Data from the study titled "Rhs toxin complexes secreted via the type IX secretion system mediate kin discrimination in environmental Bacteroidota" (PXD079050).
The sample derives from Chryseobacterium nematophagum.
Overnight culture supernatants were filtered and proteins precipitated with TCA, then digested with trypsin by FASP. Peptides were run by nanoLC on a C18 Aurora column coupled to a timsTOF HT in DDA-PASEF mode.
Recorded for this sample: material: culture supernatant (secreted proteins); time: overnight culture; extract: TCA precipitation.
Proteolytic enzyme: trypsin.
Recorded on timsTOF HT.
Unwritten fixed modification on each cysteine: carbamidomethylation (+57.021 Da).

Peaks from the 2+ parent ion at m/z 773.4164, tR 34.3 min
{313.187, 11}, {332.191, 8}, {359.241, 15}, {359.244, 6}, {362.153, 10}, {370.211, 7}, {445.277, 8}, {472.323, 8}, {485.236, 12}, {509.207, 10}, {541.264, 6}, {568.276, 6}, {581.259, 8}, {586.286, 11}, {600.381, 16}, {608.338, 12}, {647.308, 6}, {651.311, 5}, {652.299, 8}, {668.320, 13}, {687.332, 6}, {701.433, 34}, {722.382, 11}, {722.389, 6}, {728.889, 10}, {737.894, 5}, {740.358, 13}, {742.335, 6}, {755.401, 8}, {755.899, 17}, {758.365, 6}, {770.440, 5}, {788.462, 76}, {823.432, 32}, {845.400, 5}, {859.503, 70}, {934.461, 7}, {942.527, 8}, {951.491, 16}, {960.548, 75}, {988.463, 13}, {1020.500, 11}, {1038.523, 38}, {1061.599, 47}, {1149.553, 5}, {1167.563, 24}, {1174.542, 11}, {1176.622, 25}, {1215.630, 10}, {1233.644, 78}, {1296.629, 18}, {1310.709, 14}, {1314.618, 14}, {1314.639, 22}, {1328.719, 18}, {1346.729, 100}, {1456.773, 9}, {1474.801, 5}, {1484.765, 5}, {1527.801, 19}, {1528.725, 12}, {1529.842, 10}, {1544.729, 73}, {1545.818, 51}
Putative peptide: AQLGDTTASTQLALR - 99%
Modifications: none
Elemental formula: C64H112N20O24
Calculated monoisotopic mass: 1544.8158 Da
Error: +1.6 ppm
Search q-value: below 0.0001
Species: Chryseobacterium nematophagum
Precursor neutral mass: 1544.818 Da
Order not fixed by the main ion series: A13-R15
Fragment assignments: 1346.729 -> y13; 1233.644 -> y12; 788.462 -> y7; 960.548 -> y9; 859.503 -> y8; 1545.818 -> p; 1061.599 -> y10; 701.433 -> y6; 1176.622 -> y11; 1328.719 -> y13-H2O; 600.381 -> y5; 359.241 -> y3; 740.358 -> b8-H2O; 485.236 -> b5; 586.286 -> b6; 313.187 -> b3; 1215.630 -> y12-H2O; 728.889 -> y14-H2O^2; 1456.773 -> y14-H2O; 942.527 -> y9-H2O; 472.323 -> y4; 370.211 -> b4; 758.365 -> b8; 568.276 -> b6-H2O; 687.332 -> b7; 1474.801 -> y14; 845.400 -> b9; 737.894 -> y14^2
Probably co-isolated: MTFESQTNYLNAK/2 at m/z 773.87, with 332.191 -> y3; 445.277 -> y4; 509.207 -> b4; 608.338 -> y5; 722.382 -> y6; 823.432 -> y7; 951.491 -> y8; 1038.523 -> y9; 1167.563 -> y10; 1314.639 -> y11